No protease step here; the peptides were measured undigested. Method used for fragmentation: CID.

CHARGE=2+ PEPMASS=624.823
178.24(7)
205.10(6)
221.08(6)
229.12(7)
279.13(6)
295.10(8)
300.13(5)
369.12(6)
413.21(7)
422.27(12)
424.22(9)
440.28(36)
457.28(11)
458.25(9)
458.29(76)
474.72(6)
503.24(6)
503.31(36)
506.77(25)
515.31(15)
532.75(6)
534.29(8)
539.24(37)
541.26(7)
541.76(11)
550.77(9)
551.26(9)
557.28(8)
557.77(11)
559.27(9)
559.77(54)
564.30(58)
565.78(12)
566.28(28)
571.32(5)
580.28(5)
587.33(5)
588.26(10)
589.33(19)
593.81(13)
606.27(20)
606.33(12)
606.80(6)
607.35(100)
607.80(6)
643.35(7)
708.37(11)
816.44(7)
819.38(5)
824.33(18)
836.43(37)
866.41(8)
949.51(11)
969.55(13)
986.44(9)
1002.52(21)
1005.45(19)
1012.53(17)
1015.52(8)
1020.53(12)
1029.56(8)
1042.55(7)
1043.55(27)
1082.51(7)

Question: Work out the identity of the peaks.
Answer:
580.28  y4
708.37  y5 +K
836.43  y7 +GA
949.51  y8 +I
300.13  b3 +GNQ
413.21  b4 +I
816.44  b8
1002.52  b9 +W
566.28  b10²⁺ +E
229.12  y2-H2O
557.28  b10-H2O²⁺
557.77  b10-NH3²⁺

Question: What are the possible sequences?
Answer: GNQIGAKFWEV (confidence 99%)

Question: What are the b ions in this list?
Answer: b3, b4, b8, b9 and b10.

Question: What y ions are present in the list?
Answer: y4, y5, y7 and y8.

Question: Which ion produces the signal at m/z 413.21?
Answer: The signal at m/z 413.21 is annotated b4: the first 4 residues (GNQI), charge 1+.

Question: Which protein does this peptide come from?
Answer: Tubulin beta-3 chain (TUBB3, Q13509), residues 13 to 23; the same sequence is also encoded elsewhere (other genes: 7).